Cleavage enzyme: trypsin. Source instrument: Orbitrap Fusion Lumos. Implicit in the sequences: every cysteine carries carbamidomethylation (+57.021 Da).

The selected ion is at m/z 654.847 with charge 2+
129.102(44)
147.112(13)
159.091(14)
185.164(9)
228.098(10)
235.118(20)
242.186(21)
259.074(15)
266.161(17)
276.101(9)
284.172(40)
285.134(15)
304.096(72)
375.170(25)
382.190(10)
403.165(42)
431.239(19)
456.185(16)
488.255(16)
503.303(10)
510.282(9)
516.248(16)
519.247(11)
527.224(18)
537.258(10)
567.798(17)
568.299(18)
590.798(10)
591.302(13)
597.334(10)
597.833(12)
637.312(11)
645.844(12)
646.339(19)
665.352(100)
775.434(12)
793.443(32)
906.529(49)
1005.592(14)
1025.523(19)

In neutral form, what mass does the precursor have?
First m/z − 1.00728, then × 2: 1307.679 Da.

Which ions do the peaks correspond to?
y1-H2O = 129.10, y1 = 147.11, PH internal = 235.12, LK internal = 242.19, y2-H2O = 266.16, a3 = 276.10, y2 = 284.17, HF internal = 285.13, b3 = 304.10, a4 = 375.17, b4 = 403.17, y3 = 431.24, a5 = 488.26, y8^2 = 503.30, KPHF internal = 510.28, b5 = 516.25, PHFH internal = 519.25, y4 = 568.30, y10^2 = 597.33, y10^2+i = 597.83, parent-H2O^2 = 645.84, parent-NH3^2 = 646.34, y5 = 665.35, y6 = 793.44, y7 = 906.53, y8 = 1005.59, b9 = 1025.52

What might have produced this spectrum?
N[Deamidated]GMVLKPHFHK
Probability correct: 0.99
Other contenders: none

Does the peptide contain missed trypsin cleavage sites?
Missed sites: 0.

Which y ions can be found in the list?
y1, y2, y3, y4, y5, y6, y7, y8 and y10.